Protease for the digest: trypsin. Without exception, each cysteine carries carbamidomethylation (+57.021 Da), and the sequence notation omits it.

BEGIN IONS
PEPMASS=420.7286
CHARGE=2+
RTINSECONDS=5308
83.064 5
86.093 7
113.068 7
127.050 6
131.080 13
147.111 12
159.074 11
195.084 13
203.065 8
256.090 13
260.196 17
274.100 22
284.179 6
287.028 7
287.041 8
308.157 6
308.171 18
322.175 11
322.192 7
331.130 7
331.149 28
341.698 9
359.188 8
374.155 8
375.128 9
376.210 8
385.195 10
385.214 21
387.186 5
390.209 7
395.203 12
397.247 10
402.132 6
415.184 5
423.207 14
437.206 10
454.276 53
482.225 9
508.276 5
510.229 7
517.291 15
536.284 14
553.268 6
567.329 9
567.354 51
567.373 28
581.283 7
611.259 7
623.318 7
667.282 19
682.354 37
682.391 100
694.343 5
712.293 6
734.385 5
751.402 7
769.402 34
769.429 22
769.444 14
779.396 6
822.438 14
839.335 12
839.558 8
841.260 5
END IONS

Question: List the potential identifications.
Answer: ASDLGHLK, probability 0.99

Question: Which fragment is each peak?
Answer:
86.093 → imm. L/I
131.080 → a2
147.111 → y1
159.074 → b2
203.065 → internal SD
256.090 → b3-H2O
260.196 → y2
274.100 → b3
284.179 → y5++
308.171 → internal LGH
341.698 → y6++
376.210 → y7-H2O++
385.214 → y7++
387.186 → b4
454.276 → y4
567.354 → y5
682.391 → y6
694.343 → b7
751.402 → y7-H2O
769.429 → y7